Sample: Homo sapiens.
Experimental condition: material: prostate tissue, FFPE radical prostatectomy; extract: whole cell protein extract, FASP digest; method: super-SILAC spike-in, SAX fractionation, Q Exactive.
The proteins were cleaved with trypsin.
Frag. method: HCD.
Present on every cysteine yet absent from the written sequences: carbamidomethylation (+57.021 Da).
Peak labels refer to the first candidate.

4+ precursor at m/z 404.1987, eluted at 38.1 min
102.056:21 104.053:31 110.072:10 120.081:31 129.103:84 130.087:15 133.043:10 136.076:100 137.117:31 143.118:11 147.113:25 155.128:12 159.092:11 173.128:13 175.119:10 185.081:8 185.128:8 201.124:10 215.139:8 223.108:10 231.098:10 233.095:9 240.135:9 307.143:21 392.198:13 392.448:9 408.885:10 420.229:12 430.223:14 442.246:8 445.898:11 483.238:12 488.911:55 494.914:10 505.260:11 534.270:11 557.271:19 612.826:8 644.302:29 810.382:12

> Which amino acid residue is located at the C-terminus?
Lysine, symbol K.

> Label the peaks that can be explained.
{"y1": 147.113, "y2": 307.143, "y3": 420.229, "y4": 534.270, "y6": 810.382, "y8++": 505.260, "y10++": 612.826, "y10+++": 408.885, "y12+++": 494.914, "y1-H2O": 129.103, "y1-NH3": 130.087, "a2": 233.095, "immonium E": 102.056, "immonium M": 104.053, "immonium F": 120.081, "immonium C(cam)": 133.043}

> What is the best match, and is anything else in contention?
MEESKAKFENLCK
Chance of being right: 99%

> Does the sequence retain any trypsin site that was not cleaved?
Missed after K5 and K7; count 2.